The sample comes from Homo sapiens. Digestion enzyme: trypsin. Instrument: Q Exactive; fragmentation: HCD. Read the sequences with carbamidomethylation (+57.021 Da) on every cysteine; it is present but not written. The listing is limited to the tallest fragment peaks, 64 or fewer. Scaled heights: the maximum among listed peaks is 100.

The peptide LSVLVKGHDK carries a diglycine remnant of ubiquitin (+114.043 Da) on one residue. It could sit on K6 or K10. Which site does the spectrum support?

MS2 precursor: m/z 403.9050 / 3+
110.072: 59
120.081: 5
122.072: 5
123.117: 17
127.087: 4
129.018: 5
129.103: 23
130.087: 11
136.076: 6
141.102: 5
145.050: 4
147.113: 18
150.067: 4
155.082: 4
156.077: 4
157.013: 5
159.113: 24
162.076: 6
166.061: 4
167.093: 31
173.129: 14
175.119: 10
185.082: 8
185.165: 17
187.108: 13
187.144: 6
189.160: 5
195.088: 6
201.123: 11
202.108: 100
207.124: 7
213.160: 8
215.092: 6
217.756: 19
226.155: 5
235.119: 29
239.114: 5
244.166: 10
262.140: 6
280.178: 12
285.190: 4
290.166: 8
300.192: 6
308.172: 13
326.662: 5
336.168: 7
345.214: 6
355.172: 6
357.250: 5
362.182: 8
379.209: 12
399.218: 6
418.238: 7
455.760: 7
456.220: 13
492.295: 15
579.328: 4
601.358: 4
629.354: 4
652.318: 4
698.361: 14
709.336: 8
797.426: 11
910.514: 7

The signal assigned to y1 at 147.113, y2 at 262.140 and y4 at 456.220 is compatible with K6 and not with K10. Position of the modification: K6. Written out: LSVLVK[+114.0429]GHDK.

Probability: 99%
Ions assigned: 110.072 = imm(H) | 129.103 = y1-H2O | 147.113 = y1 | 173.129 = a2 | 698.361 = y5 | 456.220 = y4 | 130.087 = y1-NH3 | 797.426 = y6 | 201.123 = b2 | 455.760 = y7++ | 910.514 = y7 | 399.218 = y6++ | 262.140 = y2 | 300.192 = b3